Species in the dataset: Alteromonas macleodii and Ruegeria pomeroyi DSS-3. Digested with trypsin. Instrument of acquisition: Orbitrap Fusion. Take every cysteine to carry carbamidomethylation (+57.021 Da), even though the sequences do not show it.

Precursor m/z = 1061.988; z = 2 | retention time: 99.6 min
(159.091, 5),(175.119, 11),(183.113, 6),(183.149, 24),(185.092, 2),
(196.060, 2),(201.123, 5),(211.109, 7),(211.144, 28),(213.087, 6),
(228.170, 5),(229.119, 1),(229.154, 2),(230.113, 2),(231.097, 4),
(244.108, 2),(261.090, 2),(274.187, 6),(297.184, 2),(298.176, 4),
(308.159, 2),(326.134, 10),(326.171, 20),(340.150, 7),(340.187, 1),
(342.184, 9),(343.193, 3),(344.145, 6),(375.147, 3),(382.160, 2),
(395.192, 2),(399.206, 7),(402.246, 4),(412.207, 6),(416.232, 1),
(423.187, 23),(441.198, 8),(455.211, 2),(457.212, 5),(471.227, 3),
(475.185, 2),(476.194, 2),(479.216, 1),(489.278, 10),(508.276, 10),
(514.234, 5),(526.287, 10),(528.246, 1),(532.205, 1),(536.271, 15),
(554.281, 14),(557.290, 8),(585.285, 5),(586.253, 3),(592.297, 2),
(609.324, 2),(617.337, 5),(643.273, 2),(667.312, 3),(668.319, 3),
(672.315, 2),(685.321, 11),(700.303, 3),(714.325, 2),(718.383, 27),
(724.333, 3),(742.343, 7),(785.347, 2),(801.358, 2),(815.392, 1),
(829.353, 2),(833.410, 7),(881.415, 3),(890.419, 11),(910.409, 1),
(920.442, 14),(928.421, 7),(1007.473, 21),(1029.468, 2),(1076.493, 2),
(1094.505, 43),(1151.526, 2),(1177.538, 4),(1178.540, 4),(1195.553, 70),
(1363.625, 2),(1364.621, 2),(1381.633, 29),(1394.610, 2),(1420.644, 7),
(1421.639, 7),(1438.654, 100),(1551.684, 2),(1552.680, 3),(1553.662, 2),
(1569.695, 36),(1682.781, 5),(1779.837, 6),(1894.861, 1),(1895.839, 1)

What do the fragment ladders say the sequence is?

The precursor at m/z 1061.988 with charge 2+ has a neutral mass of 2121.961 Da.

y ions: C-terminus first, starting mass water plus a proton (19.018):
y1 175.119: +156.101 = R
y2 274.187: +99.068 = V
y3 402.246: +128.059 = Q
y4 489.278: +87.032 = S
y5 617.337: +128.059 = Q
y6 718.383: +101.046 = T
y7 833.410: +115.027 = D
y8 920.442: +87.032 = S
y9 1007.473: +87.031 = S
y10 1094.505: +87.032 = S
y11 1195.553: +101.048 = T
y12 1381.633: +186.080 = W
y13 1438.654: +57.021 = G
y14 1569.695: +131.041 = M
y15 1682.781: +113.086 = L/I
y16 1779.837: +97.056 = P
y17 1894.861: +115.024 = D
Taking the last y ion from MH+ leaves 228.11 = possibly D + L/I, or E + V, or M + P (order not shown)

b-ion series, N-terminus onward, starting at 1.007 (a proton):
b2 229.119: +228.112 = possibly D + L/I, or E + V, or M + P (order not shown)
b3 344.145: +115.026 = D
b4 441.198: +97.053 = P
b5 554.281: +113.083 = L/I
b6 685.321: +131.040 = M
b7 742.343: +57.022 = G
b8 928.421: +186.078 = W
b9 1029.468: +101.047 = T

Combined: <228.112>DPLMGWTSSSDTQSQVR. These steps give only the mass of each gap. Read L as L or I.

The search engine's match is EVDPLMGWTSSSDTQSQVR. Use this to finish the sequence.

228.112 = EV (calculated 228.111)
Its calculated mass is 2121.964 Da, and the precursor gives 2121.961.

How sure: 99%
Peak annotations:
mz,ion
1438.654,y13
1195.553,y11
1094.505,y10
1569.695,y14
1381.633,y12
211.144,PL internal
718.383,y6
183.149,PL-CO internal
423.187,b4-H2O
1007.473,y9
326.171,DPL internal
536.271,b5-H2O
554.281,b5
920.442,y8
890.419,y16^2
175.119,y1
685.321,b6
489.278,y4
326.134,b3-H2O
526.287,a5
342.184,PLM internal
441.198,b4
1421.639,y13-NH3
833.410,y7
742.343,b7
1420.644,y13-H2O
928.421,b8
399.206,PLMG internal
211.109,b2-H2O
344.145,b3
213.087,DP internal
274.187,y2
1779.837,y16
617.337,y5
201.123,a2
585.285,PLMGW internal
457.212,DPLM internal
1682.781,y15
159.091,imm(W)
402.246,y3
1178.540,y11-H2O isotope
1177.538,y11-H2O
881.415,y16-H2O^2
375.147,MGW internal
724.333,b7-H2O
1552.680,y14-NH3
667.312,b6-H2O
230.113,TQ internal
185.092,DP-CO internal
244.108,GW internal
476.194,MGWT internal
1364.621,y12-H2O isotope
1363.625,y12-H2O
1029.468,b9
1551.684,y14-H2O
1076.493,y10-H2O
785.347,y14^2
229.119,b2
815.392,y7-H2O
1894.861,y17
910.409,b8-H2O